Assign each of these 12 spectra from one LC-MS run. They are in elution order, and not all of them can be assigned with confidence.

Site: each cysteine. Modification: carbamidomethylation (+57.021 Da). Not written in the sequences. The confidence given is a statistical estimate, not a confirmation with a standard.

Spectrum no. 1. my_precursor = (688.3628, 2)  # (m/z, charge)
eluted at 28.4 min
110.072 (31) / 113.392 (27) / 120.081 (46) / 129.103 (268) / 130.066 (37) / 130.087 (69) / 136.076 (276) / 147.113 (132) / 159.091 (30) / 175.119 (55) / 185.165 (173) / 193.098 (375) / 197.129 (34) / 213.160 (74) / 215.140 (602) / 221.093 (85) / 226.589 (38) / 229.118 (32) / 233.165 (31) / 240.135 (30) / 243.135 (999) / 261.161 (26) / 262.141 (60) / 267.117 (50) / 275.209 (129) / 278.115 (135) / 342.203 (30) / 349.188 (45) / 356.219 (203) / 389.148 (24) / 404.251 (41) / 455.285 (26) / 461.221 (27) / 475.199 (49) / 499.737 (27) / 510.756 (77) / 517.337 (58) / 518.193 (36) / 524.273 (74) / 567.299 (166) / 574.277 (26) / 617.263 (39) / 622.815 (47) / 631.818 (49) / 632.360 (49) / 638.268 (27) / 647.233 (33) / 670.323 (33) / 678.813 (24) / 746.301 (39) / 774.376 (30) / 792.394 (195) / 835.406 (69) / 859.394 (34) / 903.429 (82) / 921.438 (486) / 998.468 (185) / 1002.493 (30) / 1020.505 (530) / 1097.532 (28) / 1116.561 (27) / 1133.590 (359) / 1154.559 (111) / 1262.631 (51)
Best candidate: LEIVECDLEKK, very high
Modifications: only the fixed ones | Error: +3.3 ppm | Share of listed intensity explained: 70% | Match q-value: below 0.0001
Assigned peaks:
129.103	y1-H2O
130.087	y1-NH3
147.113	y1
185.165	internal-IV-CO
213.160	internal-IV
215.140	a2
229.118	internal-VE
243.135	b2
275.209	y2
342.203	internal-EIV
356.219	b3
389.148	internal-VEC
404.251	y3
455.285	b4
461.221	y7 2+
510.756	y8 2+
517.337	y4
518.193	internal-ECDL
567.299	y9 2+
622.815	y10-H2O 2+
631.818	y10 2+
632.360	y5
774.376	y6-H2O
792.394	y6
859.394	b7
903.429	y7-H2O
921.438	y7
1002.493	y8-H2O
1020.505	y8
1116.561	y9-NH3
1133.590	y9
1262.631	y10

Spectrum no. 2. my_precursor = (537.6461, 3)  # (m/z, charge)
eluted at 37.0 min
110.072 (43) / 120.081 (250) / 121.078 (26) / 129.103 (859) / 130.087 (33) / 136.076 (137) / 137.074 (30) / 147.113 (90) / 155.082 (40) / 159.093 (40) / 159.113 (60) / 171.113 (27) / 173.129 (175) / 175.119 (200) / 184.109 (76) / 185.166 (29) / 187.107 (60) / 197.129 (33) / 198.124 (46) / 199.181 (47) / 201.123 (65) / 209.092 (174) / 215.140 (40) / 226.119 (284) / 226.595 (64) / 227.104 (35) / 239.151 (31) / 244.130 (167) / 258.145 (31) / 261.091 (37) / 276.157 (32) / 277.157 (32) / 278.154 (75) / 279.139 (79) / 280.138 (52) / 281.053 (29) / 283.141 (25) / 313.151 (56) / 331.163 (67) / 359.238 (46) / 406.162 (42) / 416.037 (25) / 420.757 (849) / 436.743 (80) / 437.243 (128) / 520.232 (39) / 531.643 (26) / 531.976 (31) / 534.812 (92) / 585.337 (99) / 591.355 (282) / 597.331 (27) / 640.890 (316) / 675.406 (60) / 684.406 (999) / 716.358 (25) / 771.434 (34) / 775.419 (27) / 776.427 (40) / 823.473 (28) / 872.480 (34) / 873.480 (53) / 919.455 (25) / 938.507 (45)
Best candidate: DKSVLIDVRPEALR, very high
Modifications: none | Error: +0.8 ppm | Share of listed intensity explained: 54% | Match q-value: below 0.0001
Assigned peaks:
159.113	internal-SV-CO
175.119	y1
187.107	internal-SV
226.119	b2-H2O
227.104	b2-NH3
244.130	b2
313.151	b3-H2O
331.163	b3
359.238	y3
420.757	y7 2+
531.643	precursor-H2O 3+
531.976	precursor-NH3 3+
534.812	y9 2+
585.337	y5
591.355	y10 2+
640.890	y11 2+
675.406	y12-H2O 2+
684.406	y12 2+
771.434	b7
823.473	y7-NH3
938.507	y8-NH3

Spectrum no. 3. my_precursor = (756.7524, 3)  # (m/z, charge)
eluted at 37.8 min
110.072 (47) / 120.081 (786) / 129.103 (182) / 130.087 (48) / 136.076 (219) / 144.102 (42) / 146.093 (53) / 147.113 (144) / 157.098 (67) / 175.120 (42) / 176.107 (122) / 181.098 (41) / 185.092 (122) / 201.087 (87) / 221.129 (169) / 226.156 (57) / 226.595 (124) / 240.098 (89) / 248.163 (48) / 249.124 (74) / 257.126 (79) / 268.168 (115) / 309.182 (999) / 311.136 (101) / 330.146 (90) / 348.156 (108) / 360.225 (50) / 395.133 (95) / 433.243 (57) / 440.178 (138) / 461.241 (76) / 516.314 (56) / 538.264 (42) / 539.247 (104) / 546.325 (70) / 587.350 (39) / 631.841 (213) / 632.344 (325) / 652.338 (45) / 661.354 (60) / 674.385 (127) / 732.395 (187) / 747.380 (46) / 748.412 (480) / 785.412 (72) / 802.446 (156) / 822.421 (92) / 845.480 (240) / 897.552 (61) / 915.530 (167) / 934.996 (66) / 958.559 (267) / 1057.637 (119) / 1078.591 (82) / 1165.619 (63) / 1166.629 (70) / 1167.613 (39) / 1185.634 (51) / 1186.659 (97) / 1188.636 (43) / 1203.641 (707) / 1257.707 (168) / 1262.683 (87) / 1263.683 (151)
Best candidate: QQAANATKIQQGAIVEVGDKAK, low
Assigned peaks:
129.103	y1-H2O
130.087	y1-NH3
147.113	y1
240.098	b2-NH3
257.126	b2
309.182	y6 2+
311.136	b3-NH3
845.480	y8
958.559	y9
Likely interfering peptide: FTPSYIQSAGVNVK, 2+, precursor 755.90. Ions: b2 249.124, y3 360.225, y5 516.314, y6 587.350, y7 674.385, y8 802.446, y9 915.530, y10 1078.591, y11 1165.619, y12 1262.683

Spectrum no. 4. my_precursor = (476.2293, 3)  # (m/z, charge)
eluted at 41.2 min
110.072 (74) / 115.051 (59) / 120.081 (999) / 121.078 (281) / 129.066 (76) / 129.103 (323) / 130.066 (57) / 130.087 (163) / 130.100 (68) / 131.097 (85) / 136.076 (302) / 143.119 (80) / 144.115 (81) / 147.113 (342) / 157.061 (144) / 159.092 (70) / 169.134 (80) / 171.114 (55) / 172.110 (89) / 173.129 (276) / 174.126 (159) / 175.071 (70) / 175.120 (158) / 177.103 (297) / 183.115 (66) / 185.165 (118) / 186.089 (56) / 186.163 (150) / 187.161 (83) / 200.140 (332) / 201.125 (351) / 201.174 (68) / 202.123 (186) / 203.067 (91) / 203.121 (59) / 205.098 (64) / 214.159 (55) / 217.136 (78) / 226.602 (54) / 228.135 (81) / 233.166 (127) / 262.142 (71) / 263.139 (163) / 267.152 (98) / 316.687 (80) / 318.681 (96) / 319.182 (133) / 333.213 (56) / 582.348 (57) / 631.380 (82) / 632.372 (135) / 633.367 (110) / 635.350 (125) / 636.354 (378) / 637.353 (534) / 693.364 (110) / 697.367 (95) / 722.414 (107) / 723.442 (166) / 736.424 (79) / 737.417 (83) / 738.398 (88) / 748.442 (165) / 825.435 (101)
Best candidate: SDLMDSHIYAFK, high
Modifications: none | Error: +4.4 ppm | Share of listed intensity explained: 26% | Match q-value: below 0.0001
Assigned peaks:
110.072	H immonium
120.081	F immonium
129.103	y1-H2O
130.087	y1-NH3
136.076	Y immonium
147.113	y1
175.071	a2
183.115	y3 2+
203.067	b2

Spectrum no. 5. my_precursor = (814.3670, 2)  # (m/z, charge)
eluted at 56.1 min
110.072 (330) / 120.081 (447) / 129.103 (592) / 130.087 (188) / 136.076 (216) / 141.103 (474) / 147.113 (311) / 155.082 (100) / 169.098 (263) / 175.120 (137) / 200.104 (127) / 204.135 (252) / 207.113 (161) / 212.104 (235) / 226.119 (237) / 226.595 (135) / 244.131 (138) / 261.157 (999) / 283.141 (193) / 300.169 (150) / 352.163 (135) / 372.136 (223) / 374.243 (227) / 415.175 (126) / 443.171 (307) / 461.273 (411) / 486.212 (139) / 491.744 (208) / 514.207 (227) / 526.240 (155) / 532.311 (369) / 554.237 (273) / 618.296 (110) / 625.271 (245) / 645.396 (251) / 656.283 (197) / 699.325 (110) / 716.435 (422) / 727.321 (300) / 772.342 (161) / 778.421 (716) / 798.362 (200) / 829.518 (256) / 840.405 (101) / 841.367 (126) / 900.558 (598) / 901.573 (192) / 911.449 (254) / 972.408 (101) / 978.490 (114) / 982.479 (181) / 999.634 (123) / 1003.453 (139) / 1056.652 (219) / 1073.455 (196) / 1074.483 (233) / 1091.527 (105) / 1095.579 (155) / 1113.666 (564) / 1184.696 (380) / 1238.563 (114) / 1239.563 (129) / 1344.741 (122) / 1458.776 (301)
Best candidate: (-17.03)-QGFTHAFSMTFENK, high
Modifications: cyclisation to pyroglutamate on the N-terminus | Error: +3.5 ppm | Share of listed intensity explained: 29% | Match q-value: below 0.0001
Assigned peaks:
110.072	H immonium
120.081	F immonium
129.103	y1-H2O
130.087	y1-NH3
147.113	y1
244.131	y2-NH3
261.157	y2
526.240	a5
554.237	b5
625.271	b6
772.342	b7
841.367	b8-H2O
972.408	b9-H2O
1003.453	y8
1073.455	b10-H2O
1074.483	y9

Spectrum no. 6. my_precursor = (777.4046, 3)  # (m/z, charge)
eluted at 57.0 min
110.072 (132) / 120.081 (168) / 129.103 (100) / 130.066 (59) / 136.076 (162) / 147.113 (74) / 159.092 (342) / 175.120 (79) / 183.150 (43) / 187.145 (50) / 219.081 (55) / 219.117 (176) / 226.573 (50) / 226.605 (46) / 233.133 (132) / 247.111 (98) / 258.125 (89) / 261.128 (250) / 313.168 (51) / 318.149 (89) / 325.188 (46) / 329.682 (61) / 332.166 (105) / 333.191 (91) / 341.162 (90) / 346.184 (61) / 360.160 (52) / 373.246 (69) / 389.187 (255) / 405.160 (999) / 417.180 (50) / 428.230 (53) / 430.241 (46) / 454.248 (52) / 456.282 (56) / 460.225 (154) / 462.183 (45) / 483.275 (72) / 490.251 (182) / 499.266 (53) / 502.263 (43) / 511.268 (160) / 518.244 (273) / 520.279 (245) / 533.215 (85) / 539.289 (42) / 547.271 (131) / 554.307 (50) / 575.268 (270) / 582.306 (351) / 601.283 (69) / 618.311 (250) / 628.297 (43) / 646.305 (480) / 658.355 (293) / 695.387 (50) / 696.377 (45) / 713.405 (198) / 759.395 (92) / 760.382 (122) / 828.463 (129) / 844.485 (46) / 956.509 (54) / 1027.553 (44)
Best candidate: M(+15.99)VVSELKEELEAQGLPIDGTR, high
Modifications: oxidation on M1 | Error: +3.6 ppm | Share of listed intensity explained: 12% | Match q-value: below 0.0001
Assigned peaks:
175.120	y1
219.117	a2
247.111	b2
329.682	y6 2+
333.191	y3
346.184	b3
658.355	y6
828.463	y8
1027.553	y10

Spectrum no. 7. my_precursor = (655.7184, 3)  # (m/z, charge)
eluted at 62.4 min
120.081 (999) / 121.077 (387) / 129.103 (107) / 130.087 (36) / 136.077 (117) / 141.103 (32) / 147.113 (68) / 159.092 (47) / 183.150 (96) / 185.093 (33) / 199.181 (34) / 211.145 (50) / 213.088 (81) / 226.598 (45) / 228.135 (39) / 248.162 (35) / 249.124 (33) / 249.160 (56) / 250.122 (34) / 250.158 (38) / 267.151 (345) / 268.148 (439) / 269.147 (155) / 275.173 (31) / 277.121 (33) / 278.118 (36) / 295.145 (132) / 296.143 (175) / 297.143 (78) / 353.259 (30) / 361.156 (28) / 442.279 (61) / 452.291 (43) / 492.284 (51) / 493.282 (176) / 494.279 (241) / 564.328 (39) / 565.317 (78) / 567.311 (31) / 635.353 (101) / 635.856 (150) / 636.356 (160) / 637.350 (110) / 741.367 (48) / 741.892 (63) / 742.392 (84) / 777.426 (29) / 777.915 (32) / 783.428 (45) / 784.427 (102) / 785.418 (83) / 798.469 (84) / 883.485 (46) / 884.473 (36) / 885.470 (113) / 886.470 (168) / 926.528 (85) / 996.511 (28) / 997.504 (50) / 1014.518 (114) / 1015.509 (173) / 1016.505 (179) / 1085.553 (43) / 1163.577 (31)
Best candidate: KIASPTITNIQGWLPGLR, high
Modifications: none | Error: +6.4 ppm | Share of listed intensity explained: 6% | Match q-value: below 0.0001
Assigned peaks:
159.092	W immonium
249.160	b5 2+
442.279	y4
783.428	y14 2+
798.469	y7
926.528	b9

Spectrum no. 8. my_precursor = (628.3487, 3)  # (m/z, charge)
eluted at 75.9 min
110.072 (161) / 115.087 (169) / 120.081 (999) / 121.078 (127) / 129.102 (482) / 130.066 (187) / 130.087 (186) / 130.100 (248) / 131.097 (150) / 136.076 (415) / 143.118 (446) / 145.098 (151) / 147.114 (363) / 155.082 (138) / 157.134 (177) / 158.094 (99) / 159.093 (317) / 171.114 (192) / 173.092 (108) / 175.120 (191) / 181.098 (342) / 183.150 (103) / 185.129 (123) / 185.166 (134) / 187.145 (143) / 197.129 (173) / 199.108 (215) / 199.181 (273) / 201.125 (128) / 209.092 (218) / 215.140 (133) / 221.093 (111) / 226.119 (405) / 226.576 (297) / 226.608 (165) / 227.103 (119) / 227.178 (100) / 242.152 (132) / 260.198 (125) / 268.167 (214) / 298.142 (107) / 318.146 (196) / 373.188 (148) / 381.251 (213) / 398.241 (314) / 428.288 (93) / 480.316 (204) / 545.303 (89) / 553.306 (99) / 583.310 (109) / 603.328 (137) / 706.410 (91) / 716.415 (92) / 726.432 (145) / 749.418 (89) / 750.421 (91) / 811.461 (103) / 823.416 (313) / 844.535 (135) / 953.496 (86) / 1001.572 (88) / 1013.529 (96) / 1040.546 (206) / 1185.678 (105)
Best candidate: EPPQFVALFQHMVVLK, high
Modifications: none | Error: +3.6 ppm | Share of listed intensity explained: 28% | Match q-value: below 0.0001
Assigned peaks:
110.072	H immonium
120.081	F immonium
129.102	y1-H2O
130.087	y1-NH3
147.114	y1
199.108	a2
209.092	b2-H2O
227.103	b2
260.198	y2
373.188	internal-PQF
716.415	y12 2+
726.432	y6
1001.572	y8
1185.678	y10

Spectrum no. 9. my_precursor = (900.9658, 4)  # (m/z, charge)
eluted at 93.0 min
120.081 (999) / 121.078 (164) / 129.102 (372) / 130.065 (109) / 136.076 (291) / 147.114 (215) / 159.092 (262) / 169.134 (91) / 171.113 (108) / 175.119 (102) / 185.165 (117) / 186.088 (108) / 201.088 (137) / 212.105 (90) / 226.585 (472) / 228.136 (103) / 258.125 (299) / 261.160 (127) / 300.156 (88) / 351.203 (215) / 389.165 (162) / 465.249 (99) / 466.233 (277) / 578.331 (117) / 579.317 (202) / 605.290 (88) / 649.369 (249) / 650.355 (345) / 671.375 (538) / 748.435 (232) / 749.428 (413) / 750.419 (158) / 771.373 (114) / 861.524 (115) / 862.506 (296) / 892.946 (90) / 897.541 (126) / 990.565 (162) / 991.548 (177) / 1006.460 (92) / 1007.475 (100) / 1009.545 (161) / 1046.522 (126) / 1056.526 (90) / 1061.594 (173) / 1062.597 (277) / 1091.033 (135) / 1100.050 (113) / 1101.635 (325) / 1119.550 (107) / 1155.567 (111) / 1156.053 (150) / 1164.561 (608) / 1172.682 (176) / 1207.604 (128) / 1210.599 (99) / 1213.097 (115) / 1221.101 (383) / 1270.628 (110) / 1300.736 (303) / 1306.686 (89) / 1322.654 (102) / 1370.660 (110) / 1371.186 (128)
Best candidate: FKDPENTTLYILDKFDGNSELVAELVALNGFK, very high
Modifications: none | Error: -1.6 ppm | Share of listed intensity explained: 43% | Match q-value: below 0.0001
Assigned peaks:
120.081	F immonium
129.102	y1-H2O
136.076	Y immonium
147.114	y1
300.156	internal-VAE
351.203	y3
465.249	y4
578.331	y5
605.290	b10 2+
649.369	y6
748.435	y7
861.524	y8
990.565	y9
1046.522	b9
1056.526	b18 2+
1061.594	y10
1091.033	b19-H2O 2+
1100.050	b19 2+
1155.567	b20-H2O 2+
1156.053	b20-NH3 2+
1164.561	b20 2+
1221.101	b21 2+
1270.628	b22 2+
1322.654	b11
1370.660	b24 2+

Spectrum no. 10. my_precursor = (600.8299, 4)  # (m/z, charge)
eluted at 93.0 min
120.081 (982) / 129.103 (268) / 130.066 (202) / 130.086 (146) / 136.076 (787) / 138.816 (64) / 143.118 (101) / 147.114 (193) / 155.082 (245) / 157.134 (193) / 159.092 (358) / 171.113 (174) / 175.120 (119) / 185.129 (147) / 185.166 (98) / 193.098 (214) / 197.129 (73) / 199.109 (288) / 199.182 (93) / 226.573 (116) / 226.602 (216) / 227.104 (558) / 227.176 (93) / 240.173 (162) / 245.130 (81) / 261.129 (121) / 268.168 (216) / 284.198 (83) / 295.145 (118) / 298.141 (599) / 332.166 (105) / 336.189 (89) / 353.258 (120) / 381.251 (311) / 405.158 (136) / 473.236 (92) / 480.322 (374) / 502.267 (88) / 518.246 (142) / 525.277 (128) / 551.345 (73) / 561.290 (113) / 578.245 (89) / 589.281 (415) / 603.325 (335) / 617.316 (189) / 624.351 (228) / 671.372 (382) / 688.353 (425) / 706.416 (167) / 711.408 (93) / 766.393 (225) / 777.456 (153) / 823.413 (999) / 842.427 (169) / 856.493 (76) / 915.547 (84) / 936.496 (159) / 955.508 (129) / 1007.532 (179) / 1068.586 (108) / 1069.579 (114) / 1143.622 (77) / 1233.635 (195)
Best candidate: WAM(+15.99)LAVPGILVPEALGYGNWVK, very high
Modifications: oxidation on M3 | Error: +8.0 ppm | Share of listed intensity explained: 55% | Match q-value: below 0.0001
Assigned peaks:
129.103	y1-H2O
130.086	y1-NH3
136.076	Y immonium
147.114	y1
159.092	W immonium
268.168	internal-AVP
284.198	internal-LAV
298.141	internal-PEA
332.166	internal-AM(+15.99)L
381.251	internal-LAVP
405.158	b3
480.322	internal-PGILV
518.246	b4
561.290	a5
589.281	b5
603.325	y5
617.316	y11 2+
624.351	b6-CH4SO
688.353	b6
766.393	y6
823.413	y7
842.427	b8
936.496	y8
955.508	b9
1007.532	y9
1068.586	b10
1233.635	y11

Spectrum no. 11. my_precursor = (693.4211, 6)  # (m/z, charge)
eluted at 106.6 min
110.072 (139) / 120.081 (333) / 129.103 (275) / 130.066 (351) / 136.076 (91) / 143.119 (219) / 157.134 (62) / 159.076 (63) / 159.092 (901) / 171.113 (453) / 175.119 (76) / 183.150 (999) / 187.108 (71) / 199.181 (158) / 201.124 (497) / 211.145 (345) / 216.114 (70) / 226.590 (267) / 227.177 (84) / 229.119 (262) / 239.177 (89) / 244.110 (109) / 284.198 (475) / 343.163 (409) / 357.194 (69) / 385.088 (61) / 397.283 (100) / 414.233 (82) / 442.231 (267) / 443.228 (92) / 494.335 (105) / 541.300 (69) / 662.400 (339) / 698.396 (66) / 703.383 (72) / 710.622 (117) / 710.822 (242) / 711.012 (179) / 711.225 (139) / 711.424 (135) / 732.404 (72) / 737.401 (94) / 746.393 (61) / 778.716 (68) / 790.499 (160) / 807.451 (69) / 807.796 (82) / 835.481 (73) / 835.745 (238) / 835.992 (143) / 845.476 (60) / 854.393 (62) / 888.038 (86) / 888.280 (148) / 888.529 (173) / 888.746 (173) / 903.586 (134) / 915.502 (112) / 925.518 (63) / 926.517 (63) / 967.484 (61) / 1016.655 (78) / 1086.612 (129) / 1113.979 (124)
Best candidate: VALLPIPLGTADFLVHHIHAFTIHVTVLILLKGVLFAR, low
Assigned peaks:
110.072	H immonium
120.081	F immonium
143.119	a2
171.113	b2
175.119	y1
284.198	b3
397.283	b4
494.335	b5
662.400	y6
790.499	y7
903.586	y8
1016.655	y9

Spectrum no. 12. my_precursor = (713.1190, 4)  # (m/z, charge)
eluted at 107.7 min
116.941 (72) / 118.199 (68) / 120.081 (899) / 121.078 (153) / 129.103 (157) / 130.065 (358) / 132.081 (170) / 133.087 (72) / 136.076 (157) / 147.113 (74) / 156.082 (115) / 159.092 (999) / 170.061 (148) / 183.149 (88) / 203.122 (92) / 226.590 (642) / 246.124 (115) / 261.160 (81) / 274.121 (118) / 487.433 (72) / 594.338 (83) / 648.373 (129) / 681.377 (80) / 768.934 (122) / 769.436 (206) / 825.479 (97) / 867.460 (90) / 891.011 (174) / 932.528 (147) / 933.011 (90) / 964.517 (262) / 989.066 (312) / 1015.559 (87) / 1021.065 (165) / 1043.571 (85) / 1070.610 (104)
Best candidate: WSASM(+15.99)MVLM(+15.99)MILHVFRVYLTGGFK, low; else WSASMM(+15.99)VLM(+15.99)MILHVFRVYLTGGFK, low; else WSASMM(+15.99)VLMM(+15.99)ILHVFRVYLTGGFK, very low; else WSASM(+15.99)MVLMM(+15.99)ILHVFRVYLTGGFK, very low
The peaks do not settle the modification site.
Assigned peaks (first sequence):
120.081	F immonium
129.103	y1-H2O
136.076	Y immonium
147.113	y1
159.092	W immonium
246.124	a2
274.121	b2
594.338	y10 2+
768.934	y13 2+
769.436	y13 2+ isotope
825.479	y14 2+
867.460	y8-NH3
891.011	y15 2+
932.528	y16-CH4SO 2+
964.517	y16 2+
989.066	y17-CH4SO 2+
1021.065	y17 2+
1070.610	y18 2+

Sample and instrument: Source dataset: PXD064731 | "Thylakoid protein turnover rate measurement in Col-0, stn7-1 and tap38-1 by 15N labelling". Material from Arabidopsis thaliana was analysed. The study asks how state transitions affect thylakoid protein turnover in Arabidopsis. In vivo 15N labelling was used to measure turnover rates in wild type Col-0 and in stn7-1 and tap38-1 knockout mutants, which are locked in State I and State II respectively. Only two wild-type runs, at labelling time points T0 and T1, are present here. Experimental condition: strain: Col-0; genotype: wild type; treatment: 15N metabolic labelling. Protease for the digest: trypsin. Note that the data were acquired on Orbitrap Exploris 240 with HCD fragmentation.